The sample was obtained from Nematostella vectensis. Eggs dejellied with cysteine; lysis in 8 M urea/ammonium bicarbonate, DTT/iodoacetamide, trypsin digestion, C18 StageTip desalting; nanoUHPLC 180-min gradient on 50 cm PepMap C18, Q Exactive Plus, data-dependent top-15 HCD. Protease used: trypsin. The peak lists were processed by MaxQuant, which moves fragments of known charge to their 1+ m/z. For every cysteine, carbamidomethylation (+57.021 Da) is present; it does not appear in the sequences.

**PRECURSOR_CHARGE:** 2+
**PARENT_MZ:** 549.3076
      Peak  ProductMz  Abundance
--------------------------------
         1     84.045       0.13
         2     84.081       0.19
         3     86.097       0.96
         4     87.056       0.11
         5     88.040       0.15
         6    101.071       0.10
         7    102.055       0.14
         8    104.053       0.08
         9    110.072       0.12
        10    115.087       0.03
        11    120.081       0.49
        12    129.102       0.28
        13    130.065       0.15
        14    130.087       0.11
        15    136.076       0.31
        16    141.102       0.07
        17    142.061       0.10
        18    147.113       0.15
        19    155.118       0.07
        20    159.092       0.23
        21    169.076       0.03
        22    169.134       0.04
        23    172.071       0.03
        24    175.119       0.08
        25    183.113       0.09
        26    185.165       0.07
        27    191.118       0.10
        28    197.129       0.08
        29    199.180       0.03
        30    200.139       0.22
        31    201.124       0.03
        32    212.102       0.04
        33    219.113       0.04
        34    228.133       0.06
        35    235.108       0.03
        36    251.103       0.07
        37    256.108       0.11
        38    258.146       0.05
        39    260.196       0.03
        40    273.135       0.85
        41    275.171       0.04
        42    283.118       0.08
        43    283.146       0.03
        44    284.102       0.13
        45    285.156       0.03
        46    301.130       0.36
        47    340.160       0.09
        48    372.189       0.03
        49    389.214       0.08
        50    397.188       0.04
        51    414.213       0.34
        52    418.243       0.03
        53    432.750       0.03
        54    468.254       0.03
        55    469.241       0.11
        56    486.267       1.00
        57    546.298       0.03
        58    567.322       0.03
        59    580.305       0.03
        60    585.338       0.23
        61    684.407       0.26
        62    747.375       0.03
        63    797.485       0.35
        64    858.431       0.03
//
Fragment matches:
84.05 Imm-Q-NH3
84.08 Imm-K-NH3
86.10 Imm-L/I
87.06 a1
101.07 Imm-Q
129.10 y1-H2O
130.09 y1-NH3
147.11 y1
159.09 Imm-W
169.13 internal VP-CO
197.13 internal VP
212.10 internal PN
258.15 y2-NH3
273.14 a2
275.17 y2
283.12 b2-H2O
284.10 b2-NH3
301.13 b2
340.16 internal PNQ
372.19 y3-NH3
389.21 y3
397.19 b3-NH3
414.21 b3
468.25 y4-H2O
469.24 y4-NH3
486.27 y4
585.34 y5
684.41 y6
797.49 y7
Possible identities:
#1 NWLVVPNQK 99%
Mods: none; Precursor mass error: -2.1 ppm; Bonds covered: 7 of 8; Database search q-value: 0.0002; Measured neutral mass: 1096.601 Da; Residues the ladder does not order: N1-W2